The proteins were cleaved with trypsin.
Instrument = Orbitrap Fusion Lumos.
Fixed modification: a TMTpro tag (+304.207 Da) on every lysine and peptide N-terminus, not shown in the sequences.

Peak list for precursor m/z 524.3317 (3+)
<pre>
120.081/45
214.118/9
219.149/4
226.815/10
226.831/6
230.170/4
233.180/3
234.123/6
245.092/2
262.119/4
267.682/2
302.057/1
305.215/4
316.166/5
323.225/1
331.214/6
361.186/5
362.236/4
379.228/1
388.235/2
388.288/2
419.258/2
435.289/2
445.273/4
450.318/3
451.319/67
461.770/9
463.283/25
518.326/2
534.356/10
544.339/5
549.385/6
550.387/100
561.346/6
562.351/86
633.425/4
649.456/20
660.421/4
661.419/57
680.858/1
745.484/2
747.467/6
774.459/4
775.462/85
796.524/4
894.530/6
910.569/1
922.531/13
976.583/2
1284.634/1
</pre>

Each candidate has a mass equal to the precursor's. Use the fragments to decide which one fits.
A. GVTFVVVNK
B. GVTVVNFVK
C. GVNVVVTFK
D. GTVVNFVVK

Selected: D, GTVVNFVVK. Matched b and y ions by option: 3 for A, 6 for B, 2 for C and 11 for D.

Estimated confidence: 99%
Matched peaks: 550.387 (y2) | 562.351 (b3) | 775.462 (b5) | 451.319 (y1) | 661.419 (b4) | 120.081 (immonium F) | 463.283 (b2) | 649.456 (y3) | 922.531 (b6) | 534.356 (a3) | 214.118 (int(VN)) | 234.123 (int(NF-CO)) | 747.467 (a5) | 894.530 (a6) | 544.339 (b3-H2O) | 361.186 (int(VNF)) | 262.119 (int(NF)) | 633.425 (a4) | 362.236 (b1) | 305.215 (intact tag) | 445.273 (b2-H2O) | 796.524 (y4) | 518.326 (precursor-H2O^3) | 435.289 (a2) | 910.569 (y5)